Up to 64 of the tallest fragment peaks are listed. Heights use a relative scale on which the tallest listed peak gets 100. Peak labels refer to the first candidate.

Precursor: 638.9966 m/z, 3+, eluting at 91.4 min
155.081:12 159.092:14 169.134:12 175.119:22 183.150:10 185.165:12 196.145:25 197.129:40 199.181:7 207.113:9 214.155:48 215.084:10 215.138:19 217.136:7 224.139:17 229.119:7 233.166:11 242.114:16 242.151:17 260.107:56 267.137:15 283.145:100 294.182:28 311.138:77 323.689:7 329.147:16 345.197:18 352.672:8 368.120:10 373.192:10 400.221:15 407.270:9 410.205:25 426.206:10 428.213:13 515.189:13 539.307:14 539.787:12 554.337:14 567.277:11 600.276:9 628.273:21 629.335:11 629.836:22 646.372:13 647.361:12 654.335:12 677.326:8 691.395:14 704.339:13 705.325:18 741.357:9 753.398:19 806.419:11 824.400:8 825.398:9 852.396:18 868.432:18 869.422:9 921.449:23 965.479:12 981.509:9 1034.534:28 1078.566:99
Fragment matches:
a2 283.145
y9 1078.566
b2 311.138
b3 410.205
y1 175.119
y6 753.398
y7 868.432
internal-PGSS 329.147
internal-PGS 242.114
y4 539.307
internal-PGSSV 428.213
y5 654.335
y9^2 539.787
y7-NH3^2 426.206
y8 981.509
Hits:
* FYVPGSSVPIDVDVQHR - 99%
Mods: none | Chemical formula: C87H131N23O26 | Theoretical neutral mass: 1913.9636 Da | Precursor error: +2.3 ppm | Matched intensity: 38% | Backbone bonds with an ion: 9 of 16 | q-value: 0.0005 | Measured neutral mass: 1913.968 Da

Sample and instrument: The analysed material came from Bombyx mori. Sample conditions: material: whole animal; time: egg, freshly laid (white); stage: egg. Proteolytic enzyme: trypsin. Spectra were acquired by HCD fragmentation; the instrument was Orbitrap Exploris 480.